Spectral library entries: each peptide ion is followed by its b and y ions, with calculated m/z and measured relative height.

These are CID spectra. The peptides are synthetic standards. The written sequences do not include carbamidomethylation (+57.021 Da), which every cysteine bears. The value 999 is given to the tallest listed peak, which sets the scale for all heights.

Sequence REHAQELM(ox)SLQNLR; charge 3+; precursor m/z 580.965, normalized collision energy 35
- 730.42  999 y6
- 506.24  819 b8++
- 376.18  781 b6++
- 432.72  780 b7++
- 530.30  698 y4
- 877.46  586 y7
- 751.35  316 b6
- 643.39  292 y5
- 311.66  274 b5++
- 549.75  269 b9++
- 423.21  257 b3
- 402.25  255 y3
- 494.25  236 b4
- 864.43  217 b7
- 783.89  214 b13++
- 622.31  187 b5
- 606.30  175 b10++
- 727.35  154 b12++
- 439.23  154 y7++
- 670.32  147 b11++
- 495.77  129 y8++
- 990.54  92 y8
- 728.37  77 y12++
- 659.84  69 y11++
- 288.20  69 y2
- 1119.58  63 y9
- 624.32  49 y10++
- 286.15  45 b2
- 175.12  42 y1
- 1011.47  41 b8
- 365.71  23 y6++
- 322.20  20 y5++
- 201.63  19 y3++
- 212.11  16 b3++
- 247.63  15 b4++
- 1098.50  13 b9
- 792.89  11 y13++
- 265.66  10 y4++
- 1211.58  9 b10
- 1247.64  3 y10
- 1318.68  1 y11
- 1339.64  1 b11

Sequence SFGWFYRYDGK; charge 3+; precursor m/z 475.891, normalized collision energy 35
- 596.28  999 y9++
- 235.11  81 b2
- 567.77  44 y8++
- 611.77  28 b9++
- 669.82  27 y10++
- 204.13  21 y2
- 401.20  11 y6++
- 292.13  8 b3
- 625.28  3 b5
- 147.11  3 y1
- 319.16  3 y3
- 554.26  2 b8++
- 801.39  2 y6
- 482.22  2 y4
- 319.67  1 y5++
- 788.34  1 b6
- 948.46  1 y7
- 638.33  1 y5
- 160.08  1 y3++
- 478.21  1 b4
- 474.73  1 y7++
- 1134.54  1 y8

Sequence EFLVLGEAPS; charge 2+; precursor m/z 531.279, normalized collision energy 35
- 573.29  999 y6
- 460.20  938 y5
- 602.35  268 b5
- 274.14  241 y3
- 788.42  233 b7
- 672.36  200 y7
- 489.27  195 b4
- 859.46  158 b8
- 403.18  141 y4
- 785.44  118 y8
- 203.10  116 y2
- 277.12  78 b2
- 390.20  74 b3
- 659.38  25 b6
- 956.51  11 b9
- 932.51  1 y9

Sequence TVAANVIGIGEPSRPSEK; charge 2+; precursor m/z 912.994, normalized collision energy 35
- 986.49  999 y9
- 1156.60  974 y11
- 800.43  893 y7
- 1269.68  557 y12
- 812.94  403 y16++
- 896.52  278 b10
- 1365.75  224 b14
- 1099.57  170 y10
- 839.50  139 b9
- 460.24  130 y4
- 777.42  122 y15++
- 1368.75  113 y13
- 929.47  109 y8
- 556.31  106 b6
- 726.41  71 b8
- 1482.79  68 y14
- 1025.56  66 b11
- 616.34  63 y5
- 669.39  56 b7
- 635.34  52 y12++
- 703.37  45 y6
- 1678.88  40 b17
- 684.88  39 y13++
- 457.24  39 b5
- 343.20  30 b4
- 1624.87  30 y16
- 493.75  27 y9++
- 862.47  26 y17++
- 683.38  25 b14++
- 1209.65  24 b13
- 1553.83  23 y15
- 550.29  19 y10++
- 272.16  18 b3
- 1122.62  16 b12
- 775.42  15 b16++
- 363.19  4 y3
- 1462.80  2 b15
- 1549.83  2 b16

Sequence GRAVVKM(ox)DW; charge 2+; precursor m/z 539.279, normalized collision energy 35
- 437.23  999 b8++
- 611.40  526 b6
- 483.30  327 b5
- 467.16  171 y3
- 595.25  143 y4
- 694.32  125 y5
- 384.24  119 b4
- 320.12  110 y2
- 758.43  92 b7
- 205.10  58 y1
- 873.46  51 b8
- 864.43  43 y7
- 379.72  41 b7++
- 285.17  32 b3
- 347.67  31 y5++
- 214.13  28 b2
- 793.39  13 y6
- 242.16  11 b5++
- 397.20  9 y6++
- 510.77  9 y8++
- 432.72  4 y7++
- 306.20  3 b6++

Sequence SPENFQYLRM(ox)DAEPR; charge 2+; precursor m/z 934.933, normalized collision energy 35
- 472.25  999 y4
- 1397.62  878 b11
- 1597.70  721 b13
- 272.17  452 y2
- 778.37  365 y12++
- 1135.55  70 b9
- 891.42  61 y14++
- 587.28  59 y5
- 890.41  56 y7
- 734.31  40 y6
- 1468.65  38 b12
- 703.30  29 b6
- 721.35  28 y11++
- 866.37  25 b7
- 799.35  23 b13++
- 575.25  23 b5
- 1282.59  19 b10
- 401.21  17 y3
- 428.18  16 b4
- 1166.56  16 y9
- 1694.75  15 b14
- 979.45  13 b8
- 314.13  11 b3
- 1003.50  11 y8
- 1555.73  5 y12
- 699.31  5 b11++
- 1441.69  4 y11
- 1294.62  3 y10
- 647.81  3 y10++
- 583.78  3 y9++
- 502.25  2 y8++
- 1684.77  2 y13

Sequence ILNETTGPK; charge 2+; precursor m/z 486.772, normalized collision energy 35
- 746.37  999 y7
- 227.18  212 b2
- 632.33  87 y6
- 859.45  83 y8
- 503.28  61 y5
- 430.23  50 y8++
- 373.69  27 y7++
- 470.26  27 b4
- 729.38  26 b7
- 341.22  26 b3
- 301.19  25 y3
- 402.23  18 y4
- 244.17  17 y2
- 571.31  6 b5
- 672.36  6 b6
- 826.43  1 b8
- 147.11  1 y1
- 252.14  1 y5++

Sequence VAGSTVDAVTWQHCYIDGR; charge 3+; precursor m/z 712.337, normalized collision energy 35
- 982.95  999 y17++
- 810.86  250 y13++
- 1018.47  224 y18++
- 860.40  203 y14++
- 910.92  189 y15++
- 668.30  151 y10++
- 954.44  124 y16++
- 676.83  109 b13++
- 753.35  92 y12++
- 617.77  79 y9++
- 952.44  56 b17++
- 630.31  31 b7
- 623.31  25 y5
- 920.40  24 y7
- 515.28  23 b6
- 315.17  22 b4
- 416.21  21 b5
- 228.13  15 b3
- 460.25  14 y4
- 460.71  14 y7++
- 838.38  13 b15++
- 347.17  13 y3
- 717.83  11 y11++
- 901.46  11 b10
- 800.41  10 b9
- 1234.54  8 y9
- 980.95  8 b18++
- 232.14  7 y2
- 1335.59  6 y10
- 1048.46  6 y8
- 894.92  6 b16++
- 312.16  5 y5++
- 1087.54  4 b11
- 1215.60  3 b12
- 392.18  2 y6++

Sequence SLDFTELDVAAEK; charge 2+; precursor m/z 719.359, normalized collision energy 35
- 975.50  999 y9
- 1237.59  813 y11
- 874.45  732 y8
- 745.41  643 y7
- 632.33  581 y6
- 418.23  410 y4
- 1122.57  389 y10
- 1091.53  293 b10
- 316.15  285 b3
- 347.19  270 y3
- 1020.49  249 b9
- 693.31  227 b6
- 517.30  204 y5
- 806.39  179 b7
- 463.22  174 b4
- 564.27  174 b5
- 1162.56  142 b11
- 921.42  133 b8
- 1291.61  115 b12
- 619.30  78 y11++
- 276.16  66 y2
- 488.25  15 y9++
- 561.79  12 y10++
- 201.12  2 b2
- 1350.68  2 y12

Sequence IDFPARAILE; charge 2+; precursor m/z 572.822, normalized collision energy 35
- 884.50  999 b8
- 458.77  602 y8++
- 769.46  587 y7
- 499.30  483 b9++
- 261.14  418 y2
- 544.28  392 b5
- 997.58  374 b9
- 601.37  303 y5
- 442.75  239 b8++
- 916.53  185 y8
- 376.19  171 b3
- 229.12  137 b2
- 385.23  95 y7++
- 700.38  59 b6
- 771.41  45 b7
- 473.24  44 b4
- 516.28  38 y9++
- 301.19  36 y5++
- 1031.55  35 y9
- 672.40  34 y6
- 374.23  28 y3
- 445.27  20 y4
- 386.21  12 b7++

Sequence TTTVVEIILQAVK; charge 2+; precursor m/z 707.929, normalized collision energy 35
- 1268.75  999 b12
- 558.36  941 y5
- 445.28  786 y4
- 1012.64  623 y9
- 913.57  579 y8
- 657.41  546 y12++
- 671.45  452 y6
- 970.58  428 b9
- 857.50  311 b8
- 1098.64  306 b10
- 1169.68  276 b11
- 317.22  221 y3
- 784.53  208 y7
- 744.41  157 b7
- 1111.71  156 y10
- 403.22  156 b4
- 246.18  135 y2
- 502.29  120 b5
- 1212.76  94 y11
- 631.33  91 b6
- 203.10  50 b2
- 457.29  47 y8++
- 556.36  39 y10++
- 336.23  9 y6++
- 1313.80  5 y12